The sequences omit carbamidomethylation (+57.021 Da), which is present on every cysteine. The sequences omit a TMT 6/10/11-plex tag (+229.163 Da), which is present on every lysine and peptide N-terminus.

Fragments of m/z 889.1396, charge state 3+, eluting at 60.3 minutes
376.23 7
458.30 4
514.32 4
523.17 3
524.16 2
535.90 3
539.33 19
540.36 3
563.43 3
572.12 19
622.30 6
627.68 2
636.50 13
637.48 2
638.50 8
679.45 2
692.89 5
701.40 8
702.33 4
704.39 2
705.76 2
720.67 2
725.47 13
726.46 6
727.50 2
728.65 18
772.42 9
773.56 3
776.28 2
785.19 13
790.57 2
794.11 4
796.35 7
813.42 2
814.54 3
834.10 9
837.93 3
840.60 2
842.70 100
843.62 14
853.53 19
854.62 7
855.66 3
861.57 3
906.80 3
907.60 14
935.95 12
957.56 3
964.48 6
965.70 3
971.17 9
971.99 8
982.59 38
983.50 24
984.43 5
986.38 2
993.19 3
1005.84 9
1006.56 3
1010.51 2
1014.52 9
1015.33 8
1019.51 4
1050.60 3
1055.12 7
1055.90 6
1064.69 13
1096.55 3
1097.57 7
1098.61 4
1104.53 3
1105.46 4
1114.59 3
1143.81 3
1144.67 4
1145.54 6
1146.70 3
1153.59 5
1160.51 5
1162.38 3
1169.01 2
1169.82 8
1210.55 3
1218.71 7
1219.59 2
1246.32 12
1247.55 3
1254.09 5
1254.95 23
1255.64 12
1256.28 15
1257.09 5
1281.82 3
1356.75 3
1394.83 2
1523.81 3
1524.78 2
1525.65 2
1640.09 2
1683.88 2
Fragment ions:
- 376.23: y1
- 539.33: y2
- 638.50: y3
- 725.47: y4
- 853.53: y6
- 982.59: y7
- 1097.57: y8
- 1281.82: y10
- 1394.83: y11
- 1523.81: y12
- 458.30: b2
- 701.40: b4
- 772.42: b5
- 514.32: b7^2+
- 572.12: b8^2+
- 636.50: b9^2+
- 728.65: b11^2+
- 785.19: b12^2+
- 1683.88: b13
- 842.70: b13^2+
- 935.95: b15^2+
- 971.17: b16^2+
- 1014.52: b17^2+
- 1005.84: b17-H2O^2+ or b17-NH3^2+
- 540.36: y2 M+1
- 702.33: b4 M+1
- 726.46: y4 M+1
- 773.56: b5 M+1
- 854.62: y6 M+1
- 983.50: y7 M+1
- 1098.61: y8 M+1
- 1524.78: y12 M+1
Assignment: VENEAVRDELALDEGASVYK
Chance of being right: 99%
PTMs: only the fixed ones | Monoisotopic mass: 2664.4012 Da | Precursor error: -1.6 ppm | From protein: Prefoldin subunit 6 (PECAL_6P04310, A0A8J2SZE8) | Location: 42-61 | Taxon: Pelagomonas calceolata | Neutral mass: 2664.397 Da | Order not shown by the fragments: V1-E2, N3-E4, V6-R7

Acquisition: Organism: Pelagomonas calceolata. The sample: strain: CCMP1756; material: cells; medium: Aquil synthetic seawater; mixed conditions: iron replete, deplete and resupply at high and low light, day and night, plus pooled reference; fraction: 10. The sample was digested using trypsin. Instrument = LTQ Orbitrap Velos; fragmentation = CID. The fragment scans are low resolution (about ±0.5 m/z).